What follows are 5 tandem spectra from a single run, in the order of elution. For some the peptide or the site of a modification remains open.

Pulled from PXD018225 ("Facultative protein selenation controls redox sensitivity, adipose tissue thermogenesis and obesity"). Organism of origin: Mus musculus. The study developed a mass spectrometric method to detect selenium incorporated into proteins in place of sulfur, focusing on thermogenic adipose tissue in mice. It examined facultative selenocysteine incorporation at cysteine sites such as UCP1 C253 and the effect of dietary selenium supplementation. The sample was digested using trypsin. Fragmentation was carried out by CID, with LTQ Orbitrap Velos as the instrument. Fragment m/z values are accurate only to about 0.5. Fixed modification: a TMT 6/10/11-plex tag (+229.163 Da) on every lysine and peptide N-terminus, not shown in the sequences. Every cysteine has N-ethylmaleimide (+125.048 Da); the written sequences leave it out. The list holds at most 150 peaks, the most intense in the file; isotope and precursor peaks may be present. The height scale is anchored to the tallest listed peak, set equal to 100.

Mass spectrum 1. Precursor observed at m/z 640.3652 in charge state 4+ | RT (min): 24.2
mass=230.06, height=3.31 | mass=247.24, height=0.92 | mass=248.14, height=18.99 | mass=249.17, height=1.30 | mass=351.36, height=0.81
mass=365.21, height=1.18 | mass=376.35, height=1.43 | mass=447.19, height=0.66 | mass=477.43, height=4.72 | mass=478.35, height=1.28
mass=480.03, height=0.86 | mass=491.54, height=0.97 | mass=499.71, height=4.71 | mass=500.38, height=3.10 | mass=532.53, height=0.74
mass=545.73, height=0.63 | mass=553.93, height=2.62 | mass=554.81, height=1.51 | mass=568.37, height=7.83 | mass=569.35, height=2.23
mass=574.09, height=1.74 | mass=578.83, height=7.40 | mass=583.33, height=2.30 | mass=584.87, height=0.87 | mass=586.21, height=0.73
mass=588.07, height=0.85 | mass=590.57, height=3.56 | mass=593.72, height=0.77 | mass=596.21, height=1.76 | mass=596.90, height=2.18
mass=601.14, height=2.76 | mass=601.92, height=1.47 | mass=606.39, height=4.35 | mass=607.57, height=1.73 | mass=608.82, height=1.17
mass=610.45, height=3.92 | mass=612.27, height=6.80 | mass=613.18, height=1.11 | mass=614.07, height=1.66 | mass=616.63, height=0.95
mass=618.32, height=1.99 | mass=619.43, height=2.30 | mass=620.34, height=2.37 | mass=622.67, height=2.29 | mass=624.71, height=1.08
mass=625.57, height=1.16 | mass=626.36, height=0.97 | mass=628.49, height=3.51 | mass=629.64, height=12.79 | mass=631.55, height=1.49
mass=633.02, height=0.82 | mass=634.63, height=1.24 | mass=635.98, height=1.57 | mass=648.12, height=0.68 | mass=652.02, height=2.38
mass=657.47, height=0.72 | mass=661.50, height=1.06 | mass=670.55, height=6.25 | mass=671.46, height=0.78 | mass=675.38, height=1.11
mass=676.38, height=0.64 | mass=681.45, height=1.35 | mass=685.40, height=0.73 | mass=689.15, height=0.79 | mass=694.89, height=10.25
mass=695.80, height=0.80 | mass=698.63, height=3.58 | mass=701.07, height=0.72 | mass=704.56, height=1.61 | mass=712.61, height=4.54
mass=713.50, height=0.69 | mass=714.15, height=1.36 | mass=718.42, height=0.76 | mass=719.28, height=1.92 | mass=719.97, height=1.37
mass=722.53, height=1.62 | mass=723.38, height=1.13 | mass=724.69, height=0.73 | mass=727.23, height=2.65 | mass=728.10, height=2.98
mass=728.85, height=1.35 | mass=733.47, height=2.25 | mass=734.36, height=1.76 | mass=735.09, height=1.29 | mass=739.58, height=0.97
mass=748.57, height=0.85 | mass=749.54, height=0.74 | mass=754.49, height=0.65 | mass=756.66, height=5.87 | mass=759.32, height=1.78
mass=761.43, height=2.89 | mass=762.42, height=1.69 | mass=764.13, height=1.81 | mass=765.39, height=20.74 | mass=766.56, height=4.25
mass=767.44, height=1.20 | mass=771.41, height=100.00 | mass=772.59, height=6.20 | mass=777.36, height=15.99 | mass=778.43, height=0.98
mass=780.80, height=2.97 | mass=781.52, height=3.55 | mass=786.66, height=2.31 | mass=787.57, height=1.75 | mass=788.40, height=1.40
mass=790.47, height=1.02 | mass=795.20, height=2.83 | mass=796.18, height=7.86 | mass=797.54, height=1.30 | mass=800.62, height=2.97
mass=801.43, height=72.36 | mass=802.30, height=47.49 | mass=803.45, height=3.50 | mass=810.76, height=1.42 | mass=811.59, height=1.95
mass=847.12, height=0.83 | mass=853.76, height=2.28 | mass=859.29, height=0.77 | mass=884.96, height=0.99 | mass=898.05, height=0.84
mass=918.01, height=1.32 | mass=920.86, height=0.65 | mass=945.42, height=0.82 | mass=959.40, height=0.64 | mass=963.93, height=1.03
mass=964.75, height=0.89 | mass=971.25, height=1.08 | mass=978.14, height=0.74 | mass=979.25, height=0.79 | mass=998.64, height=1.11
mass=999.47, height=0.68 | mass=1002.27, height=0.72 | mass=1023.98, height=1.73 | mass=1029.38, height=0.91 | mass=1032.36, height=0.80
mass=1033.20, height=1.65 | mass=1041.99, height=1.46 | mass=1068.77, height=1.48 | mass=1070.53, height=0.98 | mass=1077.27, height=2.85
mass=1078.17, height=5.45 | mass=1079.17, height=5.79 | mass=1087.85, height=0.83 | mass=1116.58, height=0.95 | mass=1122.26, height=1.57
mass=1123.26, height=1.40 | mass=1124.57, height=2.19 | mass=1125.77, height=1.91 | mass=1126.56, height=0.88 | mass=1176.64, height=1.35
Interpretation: no confident match

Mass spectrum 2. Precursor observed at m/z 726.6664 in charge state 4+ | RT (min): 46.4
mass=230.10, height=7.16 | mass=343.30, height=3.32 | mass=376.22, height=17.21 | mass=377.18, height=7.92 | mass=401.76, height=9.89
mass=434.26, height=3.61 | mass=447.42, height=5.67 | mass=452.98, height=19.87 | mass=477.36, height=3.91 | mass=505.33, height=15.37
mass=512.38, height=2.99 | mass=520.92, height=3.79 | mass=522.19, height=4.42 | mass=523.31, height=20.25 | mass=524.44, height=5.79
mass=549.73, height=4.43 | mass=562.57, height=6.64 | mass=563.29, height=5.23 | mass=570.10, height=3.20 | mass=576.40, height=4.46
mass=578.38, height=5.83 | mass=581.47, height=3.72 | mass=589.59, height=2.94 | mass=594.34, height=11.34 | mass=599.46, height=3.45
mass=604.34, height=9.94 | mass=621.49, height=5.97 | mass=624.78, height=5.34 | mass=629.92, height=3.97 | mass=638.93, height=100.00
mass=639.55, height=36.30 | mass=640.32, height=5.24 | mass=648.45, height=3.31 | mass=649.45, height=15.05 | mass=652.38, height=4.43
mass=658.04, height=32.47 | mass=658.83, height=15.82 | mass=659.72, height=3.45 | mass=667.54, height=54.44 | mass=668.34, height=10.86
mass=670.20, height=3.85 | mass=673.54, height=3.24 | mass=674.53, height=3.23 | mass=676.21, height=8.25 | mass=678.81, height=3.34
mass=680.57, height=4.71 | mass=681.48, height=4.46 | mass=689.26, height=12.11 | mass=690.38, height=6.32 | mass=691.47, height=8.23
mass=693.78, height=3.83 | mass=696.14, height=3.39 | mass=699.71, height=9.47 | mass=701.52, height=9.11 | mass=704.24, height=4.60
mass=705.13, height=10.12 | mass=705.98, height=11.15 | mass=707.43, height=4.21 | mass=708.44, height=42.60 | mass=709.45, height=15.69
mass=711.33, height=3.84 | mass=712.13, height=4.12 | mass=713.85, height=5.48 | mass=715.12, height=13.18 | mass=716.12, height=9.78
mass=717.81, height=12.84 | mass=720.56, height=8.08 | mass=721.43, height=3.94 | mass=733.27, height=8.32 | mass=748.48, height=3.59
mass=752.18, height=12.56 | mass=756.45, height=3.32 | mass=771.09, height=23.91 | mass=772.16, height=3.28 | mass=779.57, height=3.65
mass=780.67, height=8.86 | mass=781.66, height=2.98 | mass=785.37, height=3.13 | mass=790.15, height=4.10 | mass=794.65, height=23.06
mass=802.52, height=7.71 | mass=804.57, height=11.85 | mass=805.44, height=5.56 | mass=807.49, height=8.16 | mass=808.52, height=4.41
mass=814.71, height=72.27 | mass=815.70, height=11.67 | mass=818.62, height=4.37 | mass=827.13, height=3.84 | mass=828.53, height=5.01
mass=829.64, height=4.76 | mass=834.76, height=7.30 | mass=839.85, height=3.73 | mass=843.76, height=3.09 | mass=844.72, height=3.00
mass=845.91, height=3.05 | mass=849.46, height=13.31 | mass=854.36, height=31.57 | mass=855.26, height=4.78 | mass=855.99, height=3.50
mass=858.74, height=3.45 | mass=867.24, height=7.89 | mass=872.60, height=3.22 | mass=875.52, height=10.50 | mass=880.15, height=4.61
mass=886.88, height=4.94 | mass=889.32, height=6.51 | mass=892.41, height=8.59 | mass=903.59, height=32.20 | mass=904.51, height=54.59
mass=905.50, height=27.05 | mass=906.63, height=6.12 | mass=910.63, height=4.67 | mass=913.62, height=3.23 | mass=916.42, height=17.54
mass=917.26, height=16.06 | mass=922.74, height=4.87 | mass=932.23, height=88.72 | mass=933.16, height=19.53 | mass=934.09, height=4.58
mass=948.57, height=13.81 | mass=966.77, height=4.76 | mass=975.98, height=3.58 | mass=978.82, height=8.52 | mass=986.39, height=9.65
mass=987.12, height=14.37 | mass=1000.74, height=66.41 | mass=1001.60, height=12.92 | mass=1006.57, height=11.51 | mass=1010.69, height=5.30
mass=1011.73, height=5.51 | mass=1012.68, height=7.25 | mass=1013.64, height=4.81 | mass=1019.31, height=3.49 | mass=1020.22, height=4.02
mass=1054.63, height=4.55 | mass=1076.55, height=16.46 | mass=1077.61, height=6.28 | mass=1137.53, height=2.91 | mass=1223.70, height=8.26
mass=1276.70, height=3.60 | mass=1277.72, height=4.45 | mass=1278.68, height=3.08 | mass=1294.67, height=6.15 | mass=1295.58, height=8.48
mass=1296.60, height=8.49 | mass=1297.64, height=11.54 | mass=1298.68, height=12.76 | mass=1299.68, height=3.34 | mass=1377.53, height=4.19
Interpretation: LTSTATKDPEGFVGHPVNAFK (confidence 0.95)
PTMs: only the fixed ones
Precursor error: +7.0 ppm
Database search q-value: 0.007
Fragment matches:
638.93  b(8) 2+
932.23  b(14) 2+
814.71  y(13) 2+
1000.74  b(15) 2+
904.51  y(6)
667.54  b(15) 3+
708.44  y(4)
903.59  b(13) 2+
854.36  b(12) 2+
905.50  y(6) iso1
794.65  b(19) 3+
523.31  y(2)
452.98  y(6) 2+
376.22  y(1)
709.45  y(4) iso1
752.18  b(10) 2+
804.57  b(6)
594.34  y(3)
604.34  a(4)
701.52  y(11) 2+
780.67  b(11) 2+
807.49  y(5)
524.44  y(2) iso1
805.44  b(6) iso1
808.52  y(5) iso1
1276.70  b(8)
343.30  b(1)

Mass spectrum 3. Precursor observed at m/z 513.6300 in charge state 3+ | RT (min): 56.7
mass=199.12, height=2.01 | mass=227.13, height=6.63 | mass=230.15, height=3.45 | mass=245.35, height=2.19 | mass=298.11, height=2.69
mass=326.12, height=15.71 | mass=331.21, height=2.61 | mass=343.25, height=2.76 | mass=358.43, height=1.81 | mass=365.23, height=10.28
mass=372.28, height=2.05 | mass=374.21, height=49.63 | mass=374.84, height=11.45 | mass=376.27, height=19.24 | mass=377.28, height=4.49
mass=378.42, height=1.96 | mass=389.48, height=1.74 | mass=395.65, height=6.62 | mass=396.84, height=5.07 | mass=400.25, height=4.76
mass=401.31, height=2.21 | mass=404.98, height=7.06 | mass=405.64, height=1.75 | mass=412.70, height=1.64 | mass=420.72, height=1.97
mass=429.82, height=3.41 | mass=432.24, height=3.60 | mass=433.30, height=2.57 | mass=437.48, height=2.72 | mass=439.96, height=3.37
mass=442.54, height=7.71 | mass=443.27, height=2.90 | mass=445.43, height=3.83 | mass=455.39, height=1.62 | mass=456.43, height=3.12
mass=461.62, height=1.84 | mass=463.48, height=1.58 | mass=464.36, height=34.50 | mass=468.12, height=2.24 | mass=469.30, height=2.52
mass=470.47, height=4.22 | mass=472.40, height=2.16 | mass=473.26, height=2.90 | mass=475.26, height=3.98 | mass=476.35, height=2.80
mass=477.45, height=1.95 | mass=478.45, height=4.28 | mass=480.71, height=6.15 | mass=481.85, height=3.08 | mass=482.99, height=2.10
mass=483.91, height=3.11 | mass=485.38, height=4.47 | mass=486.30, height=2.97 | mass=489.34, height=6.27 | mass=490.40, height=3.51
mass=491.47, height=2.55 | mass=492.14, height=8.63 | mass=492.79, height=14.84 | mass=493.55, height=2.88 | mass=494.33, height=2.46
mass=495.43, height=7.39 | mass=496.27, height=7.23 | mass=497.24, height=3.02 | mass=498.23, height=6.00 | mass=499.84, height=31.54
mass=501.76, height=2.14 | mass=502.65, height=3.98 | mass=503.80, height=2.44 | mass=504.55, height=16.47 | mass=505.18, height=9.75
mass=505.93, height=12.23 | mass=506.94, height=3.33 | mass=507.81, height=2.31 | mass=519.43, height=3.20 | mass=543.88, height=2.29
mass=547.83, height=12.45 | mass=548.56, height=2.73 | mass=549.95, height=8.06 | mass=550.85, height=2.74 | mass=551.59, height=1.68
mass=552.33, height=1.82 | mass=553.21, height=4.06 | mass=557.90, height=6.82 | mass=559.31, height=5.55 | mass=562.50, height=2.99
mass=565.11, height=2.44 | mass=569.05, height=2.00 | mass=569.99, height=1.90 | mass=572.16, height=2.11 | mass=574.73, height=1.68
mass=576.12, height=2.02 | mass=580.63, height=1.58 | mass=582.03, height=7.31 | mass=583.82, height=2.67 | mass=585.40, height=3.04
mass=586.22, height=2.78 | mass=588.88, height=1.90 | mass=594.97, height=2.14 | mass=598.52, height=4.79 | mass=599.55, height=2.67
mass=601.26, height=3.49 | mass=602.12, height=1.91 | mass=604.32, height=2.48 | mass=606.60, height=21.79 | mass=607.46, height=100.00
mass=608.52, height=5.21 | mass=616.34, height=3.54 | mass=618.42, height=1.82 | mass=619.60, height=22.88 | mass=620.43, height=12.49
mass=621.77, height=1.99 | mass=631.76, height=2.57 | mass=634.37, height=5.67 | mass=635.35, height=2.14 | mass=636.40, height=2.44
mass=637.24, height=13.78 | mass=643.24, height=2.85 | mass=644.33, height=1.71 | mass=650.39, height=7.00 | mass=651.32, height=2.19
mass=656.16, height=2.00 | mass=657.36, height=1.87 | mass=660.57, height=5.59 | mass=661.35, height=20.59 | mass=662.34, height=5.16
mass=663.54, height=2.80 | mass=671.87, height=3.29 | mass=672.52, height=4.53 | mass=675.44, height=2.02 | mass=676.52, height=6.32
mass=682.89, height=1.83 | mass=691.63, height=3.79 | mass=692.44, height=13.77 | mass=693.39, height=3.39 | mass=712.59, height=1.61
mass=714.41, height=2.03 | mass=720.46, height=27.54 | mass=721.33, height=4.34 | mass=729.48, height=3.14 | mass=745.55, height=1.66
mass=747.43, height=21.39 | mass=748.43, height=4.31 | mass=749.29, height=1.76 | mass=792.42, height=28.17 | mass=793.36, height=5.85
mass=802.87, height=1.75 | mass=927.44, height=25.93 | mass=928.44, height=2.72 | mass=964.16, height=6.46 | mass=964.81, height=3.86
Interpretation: AGFVGMPPPALPR (confidence 0.70)
Fragment matches:
374.21  y(7) 2+
792.42  b(6)
747.43  y(7)
661.35  b(5)
326.12  y(6) 2+
505.18  b(3)
650.39  y(6)
793.36  b(6) iso1
662.34  b(5) iso1
748.43  y(7) iso1
604.32  b(4)
651.32  y(6) iso1

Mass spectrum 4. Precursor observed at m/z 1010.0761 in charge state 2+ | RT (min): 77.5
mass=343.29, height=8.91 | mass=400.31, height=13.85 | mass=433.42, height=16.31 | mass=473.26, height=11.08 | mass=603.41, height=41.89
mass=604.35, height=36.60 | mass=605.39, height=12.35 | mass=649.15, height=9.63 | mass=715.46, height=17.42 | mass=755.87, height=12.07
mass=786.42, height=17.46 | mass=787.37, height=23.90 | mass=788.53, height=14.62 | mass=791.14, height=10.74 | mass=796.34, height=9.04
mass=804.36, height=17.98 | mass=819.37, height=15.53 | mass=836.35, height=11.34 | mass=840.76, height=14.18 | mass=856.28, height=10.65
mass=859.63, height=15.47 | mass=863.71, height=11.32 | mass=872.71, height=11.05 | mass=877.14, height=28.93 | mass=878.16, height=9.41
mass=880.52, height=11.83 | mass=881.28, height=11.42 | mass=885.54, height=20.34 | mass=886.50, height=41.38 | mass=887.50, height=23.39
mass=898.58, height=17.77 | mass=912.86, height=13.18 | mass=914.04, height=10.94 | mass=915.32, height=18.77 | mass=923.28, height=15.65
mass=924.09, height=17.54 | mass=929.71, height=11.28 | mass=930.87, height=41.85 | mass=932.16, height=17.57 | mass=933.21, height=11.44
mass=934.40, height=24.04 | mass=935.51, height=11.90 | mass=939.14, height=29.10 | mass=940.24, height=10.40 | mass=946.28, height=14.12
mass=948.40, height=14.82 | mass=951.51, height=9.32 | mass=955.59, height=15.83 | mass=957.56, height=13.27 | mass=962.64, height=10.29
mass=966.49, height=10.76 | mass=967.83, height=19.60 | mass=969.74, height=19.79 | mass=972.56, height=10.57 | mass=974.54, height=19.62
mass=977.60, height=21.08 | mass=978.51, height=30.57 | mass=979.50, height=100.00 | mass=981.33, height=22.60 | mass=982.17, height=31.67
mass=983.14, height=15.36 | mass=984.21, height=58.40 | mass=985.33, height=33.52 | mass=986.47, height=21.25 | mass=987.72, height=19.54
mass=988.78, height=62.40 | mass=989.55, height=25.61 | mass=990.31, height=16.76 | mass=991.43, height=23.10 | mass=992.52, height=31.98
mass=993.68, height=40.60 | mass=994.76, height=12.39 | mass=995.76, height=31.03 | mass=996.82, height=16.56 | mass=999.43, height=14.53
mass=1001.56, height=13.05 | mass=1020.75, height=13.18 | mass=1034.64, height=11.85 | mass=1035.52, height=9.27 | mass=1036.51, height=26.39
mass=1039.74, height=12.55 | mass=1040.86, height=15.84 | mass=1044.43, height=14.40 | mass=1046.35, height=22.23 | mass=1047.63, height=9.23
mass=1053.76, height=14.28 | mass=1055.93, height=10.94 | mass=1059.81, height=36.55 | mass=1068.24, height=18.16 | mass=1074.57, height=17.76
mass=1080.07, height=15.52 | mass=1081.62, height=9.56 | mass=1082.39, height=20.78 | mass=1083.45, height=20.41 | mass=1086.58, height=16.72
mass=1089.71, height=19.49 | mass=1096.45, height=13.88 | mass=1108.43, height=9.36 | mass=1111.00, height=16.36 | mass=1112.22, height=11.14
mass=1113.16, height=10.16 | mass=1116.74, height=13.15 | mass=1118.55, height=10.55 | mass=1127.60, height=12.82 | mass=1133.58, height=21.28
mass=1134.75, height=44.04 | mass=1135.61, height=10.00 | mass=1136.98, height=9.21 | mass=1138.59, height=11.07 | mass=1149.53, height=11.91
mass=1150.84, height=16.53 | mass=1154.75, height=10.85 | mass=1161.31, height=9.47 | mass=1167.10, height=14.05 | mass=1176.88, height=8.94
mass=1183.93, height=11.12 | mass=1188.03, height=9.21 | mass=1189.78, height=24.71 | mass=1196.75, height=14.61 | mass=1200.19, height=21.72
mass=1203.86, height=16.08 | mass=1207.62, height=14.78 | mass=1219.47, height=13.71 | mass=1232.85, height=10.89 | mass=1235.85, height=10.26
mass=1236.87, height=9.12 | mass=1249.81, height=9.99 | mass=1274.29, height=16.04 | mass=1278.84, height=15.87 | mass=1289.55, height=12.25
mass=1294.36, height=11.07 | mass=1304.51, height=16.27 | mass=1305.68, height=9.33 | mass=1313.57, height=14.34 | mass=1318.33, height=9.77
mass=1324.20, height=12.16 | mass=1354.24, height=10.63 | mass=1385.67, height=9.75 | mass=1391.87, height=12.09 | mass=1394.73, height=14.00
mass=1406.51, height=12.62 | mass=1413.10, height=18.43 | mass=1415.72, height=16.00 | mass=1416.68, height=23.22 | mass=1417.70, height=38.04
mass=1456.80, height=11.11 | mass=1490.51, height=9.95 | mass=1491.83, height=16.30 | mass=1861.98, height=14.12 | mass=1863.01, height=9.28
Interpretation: unknown

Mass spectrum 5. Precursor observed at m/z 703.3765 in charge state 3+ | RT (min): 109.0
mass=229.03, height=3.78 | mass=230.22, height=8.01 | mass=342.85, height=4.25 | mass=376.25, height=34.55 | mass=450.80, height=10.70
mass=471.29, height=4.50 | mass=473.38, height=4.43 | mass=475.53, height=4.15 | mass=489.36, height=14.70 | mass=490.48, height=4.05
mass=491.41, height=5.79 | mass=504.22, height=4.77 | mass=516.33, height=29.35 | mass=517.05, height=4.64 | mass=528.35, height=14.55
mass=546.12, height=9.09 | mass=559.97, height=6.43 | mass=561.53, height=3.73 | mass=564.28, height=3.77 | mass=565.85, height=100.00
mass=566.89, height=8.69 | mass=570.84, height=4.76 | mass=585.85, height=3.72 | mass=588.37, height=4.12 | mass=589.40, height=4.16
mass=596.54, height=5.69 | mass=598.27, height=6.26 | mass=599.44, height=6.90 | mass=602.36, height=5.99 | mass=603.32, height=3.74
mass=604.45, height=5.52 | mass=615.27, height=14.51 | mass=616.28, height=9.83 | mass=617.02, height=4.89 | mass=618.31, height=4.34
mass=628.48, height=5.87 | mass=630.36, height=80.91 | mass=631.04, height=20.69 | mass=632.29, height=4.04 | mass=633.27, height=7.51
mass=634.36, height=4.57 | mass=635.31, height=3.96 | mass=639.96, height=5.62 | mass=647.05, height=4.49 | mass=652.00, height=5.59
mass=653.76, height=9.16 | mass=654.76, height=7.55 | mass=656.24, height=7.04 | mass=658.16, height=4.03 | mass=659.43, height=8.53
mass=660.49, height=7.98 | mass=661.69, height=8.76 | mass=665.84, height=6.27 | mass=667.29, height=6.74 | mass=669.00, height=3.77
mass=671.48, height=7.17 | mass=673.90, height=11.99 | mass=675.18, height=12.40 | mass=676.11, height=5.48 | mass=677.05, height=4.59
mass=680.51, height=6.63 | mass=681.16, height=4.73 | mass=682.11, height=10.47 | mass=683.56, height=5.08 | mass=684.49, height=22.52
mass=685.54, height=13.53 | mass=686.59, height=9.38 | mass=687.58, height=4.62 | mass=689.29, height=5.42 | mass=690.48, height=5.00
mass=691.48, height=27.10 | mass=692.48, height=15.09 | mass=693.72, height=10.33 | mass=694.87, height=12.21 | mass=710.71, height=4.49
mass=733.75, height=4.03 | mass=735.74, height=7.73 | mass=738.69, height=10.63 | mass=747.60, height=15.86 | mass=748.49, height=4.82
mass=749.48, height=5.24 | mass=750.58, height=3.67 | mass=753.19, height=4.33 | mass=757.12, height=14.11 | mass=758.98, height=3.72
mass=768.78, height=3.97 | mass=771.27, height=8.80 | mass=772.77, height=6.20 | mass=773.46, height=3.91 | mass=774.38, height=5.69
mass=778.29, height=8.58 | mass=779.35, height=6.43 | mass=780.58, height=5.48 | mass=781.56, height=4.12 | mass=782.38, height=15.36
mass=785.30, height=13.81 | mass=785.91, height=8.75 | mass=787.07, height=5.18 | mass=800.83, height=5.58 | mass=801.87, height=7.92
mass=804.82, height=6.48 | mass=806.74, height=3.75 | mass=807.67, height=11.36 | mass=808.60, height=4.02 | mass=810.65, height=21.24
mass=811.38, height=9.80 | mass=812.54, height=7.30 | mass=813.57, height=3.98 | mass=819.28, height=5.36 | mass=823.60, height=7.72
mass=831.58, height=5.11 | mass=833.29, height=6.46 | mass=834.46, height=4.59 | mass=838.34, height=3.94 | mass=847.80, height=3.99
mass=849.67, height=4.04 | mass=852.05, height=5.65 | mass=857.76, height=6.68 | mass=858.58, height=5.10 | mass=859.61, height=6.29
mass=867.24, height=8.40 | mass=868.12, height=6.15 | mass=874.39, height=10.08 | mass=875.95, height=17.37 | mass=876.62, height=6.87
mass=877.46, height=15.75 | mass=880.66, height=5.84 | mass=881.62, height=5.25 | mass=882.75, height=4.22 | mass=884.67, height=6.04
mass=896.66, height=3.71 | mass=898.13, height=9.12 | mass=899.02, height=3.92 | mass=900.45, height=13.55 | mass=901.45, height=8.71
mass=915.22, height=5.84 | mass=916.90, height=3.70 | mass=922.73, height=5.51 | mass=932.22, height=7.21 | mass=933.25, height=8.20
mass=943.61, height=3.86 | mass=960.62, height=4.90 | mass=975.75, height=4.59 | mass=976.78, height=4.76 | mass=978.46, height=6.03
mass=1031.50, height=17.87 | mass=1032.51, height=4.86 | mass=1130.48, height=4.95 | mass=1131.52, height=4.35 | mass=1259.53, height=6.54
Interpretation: no peptide assigned